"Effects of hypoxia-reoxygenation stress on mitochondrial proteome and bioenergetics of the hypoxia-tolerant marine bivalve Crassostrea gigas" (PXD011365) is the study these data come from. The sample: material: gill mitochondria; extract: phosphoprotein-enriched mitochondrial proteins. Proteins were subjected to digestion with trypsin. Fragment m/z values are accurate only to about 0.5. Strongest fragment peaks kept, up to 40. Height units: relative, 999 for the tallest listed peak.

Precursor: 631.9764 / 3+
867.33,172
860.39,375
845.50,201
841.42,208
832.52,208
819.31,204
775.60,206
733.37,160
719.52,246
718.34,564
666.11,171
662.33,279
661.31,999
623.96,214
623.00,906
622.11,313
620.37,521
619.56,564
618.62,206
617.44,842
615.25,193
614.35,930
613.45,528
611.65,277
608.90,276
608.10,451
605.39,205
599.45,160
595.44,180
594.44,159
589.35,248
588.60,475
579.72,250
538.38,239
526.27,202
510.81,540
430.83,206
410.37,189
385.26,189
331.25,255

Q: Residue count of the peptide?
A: 17 residues long.

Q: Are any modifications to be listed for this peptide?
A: No, nothing to report.

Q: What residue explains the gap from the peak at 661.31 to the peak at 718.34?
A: They sit 57.03 apart, and that matches glycine (G) (residue mass 57.02).

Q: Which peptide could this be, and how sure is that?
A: VIKDYPTEETGPTSSNR
Confidence in the match: firm
Next best: none in contention

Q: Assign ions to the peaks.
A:
331.25 y6(2+)
410.37 y8(2+)
538.38 b9(2+)
588.60 b10(2+)
617.44 b11(2+)
661.31 y6
662.33 y6 isotope
666.11 b12(2+)
718.34 y7
719.52 y7 isotope
819.31 y8
841.42 y15(2+)
860.39 b16(2+)